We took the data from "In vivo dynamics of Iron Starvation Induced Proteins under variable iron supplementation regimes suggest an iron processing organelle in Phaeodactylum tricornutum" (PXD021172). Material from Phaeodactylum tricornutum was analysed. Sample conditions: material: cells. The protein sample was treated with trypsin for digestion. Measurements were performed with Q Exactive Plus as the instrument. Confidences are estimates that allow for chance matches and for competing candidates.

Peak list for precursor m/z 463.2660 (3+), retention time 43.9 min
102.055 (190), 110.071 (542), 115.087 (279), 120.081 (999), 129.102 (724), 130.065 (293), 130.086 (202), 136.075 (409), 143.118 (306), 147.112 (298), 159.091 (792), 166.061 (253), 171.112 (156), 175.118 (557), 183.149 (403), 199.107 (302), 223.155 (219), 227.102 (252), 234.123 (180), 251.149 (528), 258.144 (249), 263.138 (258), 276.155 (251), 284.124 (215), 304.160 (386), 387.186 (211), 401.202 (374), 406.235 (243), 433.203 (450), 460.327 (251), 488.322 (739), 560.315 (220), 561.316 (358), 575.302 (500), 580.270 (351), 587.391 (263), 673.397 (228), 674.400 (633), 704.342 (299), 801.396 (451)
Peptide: KLFVVPEGLEEK
Estimated probability: 0.99
Mods: none
Molecular formula: C65H106N14O19
Bond coverage: 6 of 11
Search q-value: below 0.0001
Source protein: Enoyl reductase (ER) domain-containing protein (PHATRDRAFT_30246, B7GA85)
Residues: 147-158
Taxon: Phaeodactylum tricornutum
Order not fixed by the main ion series: K1-V4, G8-E10
Ions assigned:
102.055 190 Imm-E
110.071 542 ?
115.087 279 ?
120.081 999 Imm-F
129.102 724 y1-H2O
130.065 293 ?
130.086 202 y1-NH3
136.075 409 ?
143.118 306 ?
147.112 298 y1
159.091 792 ?
166.061 253 ?
171.112 156 ?
175.118 557 ?
183.149 403 ?
199.107 302 ?
223.155 219 ?
227.102 252 ?
234.123 180 ?
251.149 528 ?
258.144 249 y2-H2O
263.138 258 ?
276.155 251 y2
284.124 215 internal-PEG
304.160 386 ?
387.186 211 y3-H2O
401.202 374 y7^2+
406.235 243 ?
433.203 450 ?
460.327 251 a4
488.322 739 b4
560.315 220 ?
561.316 358 ?
575.302 500 y5
580.270 351 ?
587.391 263 b5
673.397 228 ?
674.400 633 ?
704.342 299 y6
801.396 451 y7